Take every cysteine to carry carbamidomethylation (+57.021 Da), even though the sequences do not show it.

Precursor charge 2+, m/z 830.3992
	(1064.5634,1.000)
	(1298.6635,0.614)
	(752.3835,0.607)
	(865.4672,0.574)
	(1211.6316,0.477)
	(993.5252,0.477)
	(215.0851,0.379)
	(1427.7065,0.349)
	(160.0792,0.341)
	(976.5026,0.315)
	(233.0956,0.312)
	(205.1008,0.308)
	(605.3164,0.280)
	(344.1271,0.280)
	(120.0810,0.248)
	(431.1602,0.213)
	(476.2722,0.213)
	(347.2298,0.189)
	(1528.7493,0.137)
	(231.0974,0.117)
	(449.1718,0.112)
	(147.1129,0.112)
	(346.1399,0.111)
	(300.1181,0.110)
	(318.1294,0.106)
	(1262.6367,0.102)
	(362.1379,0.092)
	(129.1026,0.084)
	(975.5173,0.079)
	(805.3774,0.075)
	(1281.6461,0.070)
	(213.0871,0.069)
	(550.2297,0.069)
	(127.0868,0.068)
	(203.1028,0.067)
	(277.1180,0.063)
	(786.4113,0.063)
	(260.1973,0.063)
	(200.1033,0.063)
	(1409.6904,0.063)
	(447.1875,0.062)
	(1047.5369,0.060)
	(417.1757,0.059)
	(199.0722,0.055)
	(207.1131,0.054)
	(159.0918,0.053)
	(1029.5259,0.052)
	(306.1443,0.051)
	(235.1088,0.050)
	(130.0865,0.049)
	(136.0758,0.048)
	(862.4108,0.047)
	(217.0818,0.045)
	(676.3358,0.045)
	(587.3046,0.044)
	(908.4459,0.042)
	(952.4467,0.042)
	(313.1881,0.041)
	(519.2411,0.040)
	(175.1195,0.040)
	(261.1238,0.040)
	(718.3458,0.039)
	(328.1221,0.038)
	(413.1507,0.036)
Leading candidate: MTESFAQLFEESLK (almost certain)
Modifications: none
Mass error: -1.4 ppm
Intensity explained: 85%
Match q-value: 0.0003
Organism: Enterobacter cloacae
Order not fixed by the main ion series: none
Fragment ions:
	(1064.5634,1.000) (y(9))
	(1298.6635,0.614) (y(11))
	(752.3835,0.607) (y(6))
	(865.4672,0.574) (y(7))
	(1211.6316,0.477) (y(10))
	(993.5252,0.477) (y(8))
	(215.0851,0.379) (b(2)-H2O)
	(1427.7065,0.349) (y(12))
	(160.0792,0.341) (unassigned)
	(976.5026,0.315) (y(8)-NH3)
	(233.0956,0.312) (b(2))
	(205.1008,0.308) (a(2))
	(605.3164,0.280) (y(5))
	(344.1271,0.280) (b(3)-H2O)
	(120.0810,0.248) (Imm-F)
	(431.1602,0.213) (b(4)-H2O)
	(476.2722,0.213) (y(4))
	(347.2298,0.189) (y(3))
	(1528.7493,0.137) (y(13))
	(231.0974,0.117) (int(TE))
	(449.1718,0.112) (b(4))
	(147.1129,0.112) (y(1))
	(346.1399,0.111) (unassigned)
	(300.1181,0.110) (int(TES-H2O))
	(318.1294,0.106) (int(TES))
	(1262.6367,0.102) (unassigned)
	(362.1379,0.092) (b(3))
	(129.1026,0.084) (y(1)-H2O)
	(975.5173,0.079) (y(8)-H2O)
	(805.3774,0.075) (unassigned)
	(1281.6461,0.070) (y(11)-NH3)
	(213.0871,0.069) (int(TE-H2O))
	(550.2297,0.069) (unassigned)
	(127.0868,0.068) (unassigned)
	(203.1028,0.067) (int(TE-CO))
	(277.1180,0.063) (int(FE))
	(786.4113,0.063) (unassigned)
	(260.1973,0.063) (y(2))
	(200.1033,0.063) (int(AQ))
	(1409.6904,0.063) (y(12)-H2O)
	(447.1875,0.062) (unassigned)
	(1047.5369,0.060) (y(9)-NH3)
	(417.1757,0.059) (unassigned)
	(199.0722,0.055) (int(ES-H2O))
	(207.1131,0.054) (int(SF-CO))
	(159.0918,0.053) (unassigned)
	(1029.5259,0.052) (unassigned)
	(306.1443,0.051) (int(SFA))
	(235.1088,0.050) (int(SF))
	(130.0865,0.049) (y(1)-NH3)
	(136.0758,0.048) (unassigned)
	(862.4108,0.047) (unassigned)
	(217.0818,0.045) (int(ES))
	(676.3358,0.045) (unassigned)
	(587.3046,0.044) (y(5)-H2O)
	(908.4459,0.042) (unassigned)
	(952.4467,0.042) (unassigned)
	(313.1881,0.041) (int(AQL))
	(519.2411,0.040) (unassigned)
	(175.1195,0.040) (unassigned)
	(261.1238,0.040) (unassigned)
	(718.3458,0.039) (unassigned)
	(328.1221,0.038) (unassigned)
	(413.1507,0.036) (unassigned)

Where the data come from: Sample species: Enterobacter cloacae. The peptides result from digestion with trypsin. MS used: Q Exactive Plus. Charge deconvolution was applied to those fragments whose charge was readable.